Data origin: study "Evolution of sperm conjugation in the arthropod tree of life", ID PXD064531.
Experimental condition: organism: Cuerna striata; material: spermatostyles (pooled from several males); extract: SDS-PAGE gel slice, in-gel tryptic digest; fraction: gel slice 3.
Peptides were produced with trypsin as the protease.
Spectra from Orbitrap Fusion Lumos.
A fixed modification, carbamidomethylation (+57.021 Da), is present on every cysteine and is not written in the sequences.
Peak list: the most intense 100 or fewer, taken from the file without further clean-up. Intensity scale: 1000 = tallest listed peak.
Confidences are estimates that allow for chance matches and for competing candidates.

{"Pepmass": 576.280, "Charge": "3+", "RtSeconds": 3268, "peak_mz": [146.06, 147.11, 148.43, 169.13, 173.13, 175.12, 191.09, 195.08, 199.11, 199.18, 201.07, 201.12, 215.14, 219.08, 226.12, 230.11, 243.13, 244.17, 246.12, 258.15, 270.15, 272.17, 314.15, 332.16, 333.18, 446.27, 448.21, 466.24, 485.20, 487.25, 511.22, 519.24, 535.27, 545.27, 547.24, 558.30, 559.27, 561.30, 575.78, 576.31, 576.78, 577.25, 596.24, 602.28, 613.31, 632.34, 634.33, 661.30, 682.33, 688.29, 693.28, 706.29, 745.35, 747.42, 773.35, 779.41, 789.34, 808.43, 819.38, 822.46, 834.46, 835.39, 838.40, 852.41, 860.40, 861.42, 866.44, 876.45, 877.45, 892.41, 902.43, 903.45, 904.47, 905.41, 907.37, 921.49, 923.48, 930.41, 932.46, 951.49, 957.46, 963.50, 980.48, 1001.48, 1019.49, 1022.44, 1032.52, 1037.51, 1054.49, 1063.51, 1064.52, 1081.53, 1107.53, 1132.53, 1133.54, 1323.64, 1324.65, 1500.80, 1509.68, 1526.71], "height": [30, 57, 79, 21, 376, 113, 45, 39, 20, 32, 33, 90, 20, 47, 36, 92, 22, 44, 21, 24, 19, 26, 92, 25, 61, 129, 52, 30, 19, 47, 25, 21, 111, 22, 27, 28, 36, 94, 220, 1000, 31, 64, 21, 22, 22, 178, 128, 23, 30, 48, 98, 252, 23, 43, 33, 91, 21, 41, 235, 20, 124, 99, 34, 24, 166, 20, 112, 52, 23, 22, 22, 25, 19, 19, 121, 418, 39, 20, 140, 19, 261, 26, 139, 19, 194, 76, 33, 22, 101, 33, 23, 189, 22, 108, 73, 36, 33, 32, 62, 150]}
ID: SLSDDKTNSFADSAIR
Assignment confidence: firm, 99%
Next best: none in contention
Mods: none
Molecular formula: C71H115N21O29
Calculated monoisotopic mass: 1725.8170 Da
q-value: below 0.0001
Labelled peaks: y1 +R at 175.12; y4 +SAI at 446.27; y5 +D at 561.30; y6 +A at 632.34; y7 +F at 779.41; y8 +S at 866.44; y9 +N at 980.48; y10 +T at 1081.53; y14 at 1526.71; b2 +SL at 201.12; y10-18 at 1063.51; y14-17 at 1509.68; b3-18 at 270.15; b9-18 at 930.41; a2 at 173.13; y10-18 13C at 1064.52
Looks chimeric with: MSLIEEDGEK (2+), giving y1 at 147.11; b2 at 219.08; b3 at 332.16; y3 at 333.18; y5 at 577.25; y6 at 706.29; y7 at 819.38; y8 at 932.46; y9 at 1019.49